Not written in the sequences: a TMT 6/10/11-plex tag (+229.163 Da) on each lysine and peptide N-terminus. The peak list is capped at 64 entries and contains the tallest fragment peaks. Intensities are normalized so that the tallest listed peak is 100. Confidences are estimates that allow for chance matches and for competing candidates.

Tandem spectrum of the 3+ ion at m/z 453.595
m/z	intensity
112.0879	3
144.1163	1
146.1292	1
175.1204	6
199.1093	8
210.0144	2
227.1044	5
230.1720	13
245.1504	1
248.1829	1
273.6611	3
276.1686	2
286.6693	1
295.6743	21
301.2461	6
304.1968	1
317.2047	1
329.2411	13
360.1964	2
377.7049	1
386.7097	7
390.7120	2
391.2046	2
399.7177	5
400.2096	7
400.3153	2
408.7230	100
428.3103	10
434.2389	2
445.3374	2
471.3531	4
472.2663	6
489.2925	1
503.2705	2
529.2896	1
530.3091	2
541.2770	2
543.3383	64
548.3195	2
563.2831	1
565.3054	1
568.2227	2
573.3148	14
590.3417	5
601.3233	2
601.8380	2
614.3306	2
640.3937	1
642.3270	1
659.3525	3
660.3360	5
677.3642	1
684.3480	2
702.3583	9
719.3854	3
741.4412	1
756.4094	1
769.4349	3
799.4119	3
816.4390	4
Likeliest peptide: VVDPETGRTR
Chance of being right: 0.99
Calculated mass: 1357.7517 Da | Cleavages seen: 8 of 9 | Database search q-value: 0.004 | From protein: ADP-ribosylation factor-like protein 6-interacting protein 4 (ARL6IP4, Q66PJ3) | Position in protein: 187-196 | Measured neutral mass: 1357.763 Da
Assigned peaks: 112.0879 immonium R-NH3; 175.1204 y1; 199.1093 int. PE-CO; 227.1044 int. PE; 230.1720 intact tag; 245.1504 y4++; 276.1686 y2; 286.6693 y5-H2O++; 295.6743 y5++; 301.2461 a1; 329.2411 b1; 360.1964 y6++; 399.7177 y7-H2O++; 400.2096 y7-NH3++; 400.3153 a2; 408.7230 y7++; 428.3103 b2; 472.2663 y4-NH3; 489.2925 y4; 541.2770 int. PETGR; 543.3383 b3; 573.3148 y5-NH3; 590.3417 y5; 640.3937 b4; 642.3270 int. PETGRT; 702.3583 y6-NH3; 719.3854 y6; 741.4412 a5; 769.4349 b5; 799.4119 y7-NH3; 816.4390 y7

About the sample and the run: Organism(s): Homo sapiens. Sample details: strain: SK-MEL-28; material: melanoma cells. The protein sample was treated with trypsin for digestion. The instrument in this experiment was Orbitrap Exploris 480; ions were fragmented by HCD.